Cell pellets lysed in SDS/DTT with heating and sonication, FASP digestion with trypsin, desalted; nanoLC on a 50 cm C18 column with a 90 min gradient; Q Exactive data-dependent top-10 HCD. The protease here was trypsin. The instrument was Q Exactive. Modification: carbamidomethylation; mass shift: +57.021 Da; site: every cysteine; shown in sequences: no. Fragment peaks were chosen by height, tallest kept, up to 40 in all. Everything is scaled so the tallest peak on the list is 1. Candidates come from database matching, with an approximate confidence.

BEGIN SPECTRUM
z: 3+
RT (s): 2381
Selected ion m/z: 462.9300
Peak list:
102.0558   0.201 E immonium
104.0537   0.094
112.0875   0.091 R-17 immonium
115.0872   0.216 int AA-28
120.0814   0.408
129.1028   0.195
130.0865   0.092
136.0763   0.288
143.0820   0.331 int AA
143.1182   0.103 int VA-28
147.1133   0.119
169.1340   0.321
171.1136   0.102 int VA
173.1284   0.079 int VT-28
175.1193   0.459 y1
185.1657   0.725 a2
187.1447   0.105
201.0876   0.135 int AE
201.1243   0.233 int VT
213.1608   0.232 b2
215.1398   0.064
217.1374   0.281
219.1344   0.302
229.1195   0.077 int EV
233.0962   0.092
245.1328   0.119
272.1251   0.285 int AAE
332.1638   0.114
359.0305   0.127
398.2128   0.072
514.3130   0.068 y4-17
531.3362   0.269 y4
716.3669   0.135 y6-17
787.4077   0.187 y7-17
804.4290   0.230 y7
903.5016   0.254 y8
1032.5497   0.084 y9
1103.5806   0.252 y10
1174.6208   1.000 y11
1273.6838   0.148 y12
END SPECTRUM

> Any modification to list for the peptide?
Modifications to report: none.

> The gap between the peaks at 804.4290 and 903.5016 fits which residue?
The difference is 99.0726, which corresponds to valine (V), residue mass 99.0684.

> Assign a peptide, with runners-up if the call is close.
LVAAEVASDVTRR, probability 0.99

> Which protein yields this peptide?
Cyclohex-1-ene-1-carbonyl-CoA dehydrogenase (HMPREF9195_00088, A0AA87THK4, Treponema medium), residues 331 to 343.

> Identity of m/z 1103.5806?
m/z: 1103.5806 | Ion: y10 | Description: the last 10 residues (AEVASDVTRR), charge 1+